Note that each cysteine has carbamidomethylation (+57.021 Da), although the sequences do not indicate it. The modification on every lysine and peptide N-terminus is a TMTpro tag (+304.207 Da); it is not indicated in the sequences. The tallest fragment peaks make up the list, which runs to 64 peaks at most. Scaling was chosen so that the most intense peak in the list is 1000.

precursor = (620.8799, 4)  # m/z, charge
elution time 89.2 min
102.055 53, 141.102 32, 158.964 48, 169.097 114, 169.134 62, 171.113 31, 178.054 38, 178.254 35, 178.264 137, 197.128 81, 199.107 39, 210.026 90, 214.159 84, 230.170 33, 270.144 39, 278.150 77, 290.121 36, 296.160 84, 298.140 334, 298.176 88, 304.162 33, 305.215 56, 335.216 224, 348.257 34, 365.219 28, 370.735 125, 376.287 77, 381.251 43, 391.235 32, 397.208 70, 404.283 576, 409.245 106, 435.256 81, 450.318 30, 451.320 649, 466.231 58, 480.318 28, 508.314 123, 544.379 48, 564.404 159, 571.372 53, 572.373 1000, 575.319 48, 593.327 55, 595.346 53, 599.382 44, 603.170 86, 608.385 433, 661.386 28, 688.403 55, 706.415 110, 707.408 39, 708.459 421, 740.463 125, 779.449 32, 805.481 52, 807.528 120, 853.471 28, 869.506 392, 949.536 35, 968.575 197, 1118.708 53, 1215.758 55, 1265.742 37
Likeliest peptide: VPAPAEVPVTPPTLVSGLK
Certainty: high, 99%
PTMs: only the fixed ones | Formula: C103[13C]14H196N22[15N]4O31 | Mass error: -0.2 ppm | Backbone bonds with an ion: 11 of 18 | Protein: Titin (Ttn, A2ASS6)
What each peak is: 102.055 imm. E, 141.102 internal-PA-CO, 169.097 internal-PA, 169.134 internal-VP-CO, 171.113 internal-GL, 197.128 internal-VP, 199.107 internal-TP, 278.150 internal-TPP-H2O, 296.160 internal-TPP, 298.140 internal-PAE, 298.176 internal-PVT, 305.215 tag ion, 376.287 a1, 397.208 internal-PAEV, 404.283 b1, 409.245 internal-PPTL, 451.320 y1, 466.231 internal-PAPAE, 508.314 internal-PPTLV, 544.379 a3, 564.404 y2, 572.373 b3, 593.327 internal-PAEVPV, 595.346 internal-PPTLVS, 599.382 y9-H2O 2+, 608.385 y9 2+, 708.459 y4, 740.463 b5, 807.528 y5, 869.506 b6, 968.575 b7, 1118.708 y8, 1215.758 y9, 1265.742 b10

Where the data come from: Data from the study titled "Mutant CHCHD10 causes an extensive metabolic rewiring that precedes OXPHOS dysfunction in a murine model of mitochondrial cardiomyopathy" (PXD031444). This sample is of Mus musculus origin. The sample: material: heart. The proteins had been digested by trypsin. Mass spectrometer Orbitrap Fusion Lumos, fragmentation HCD.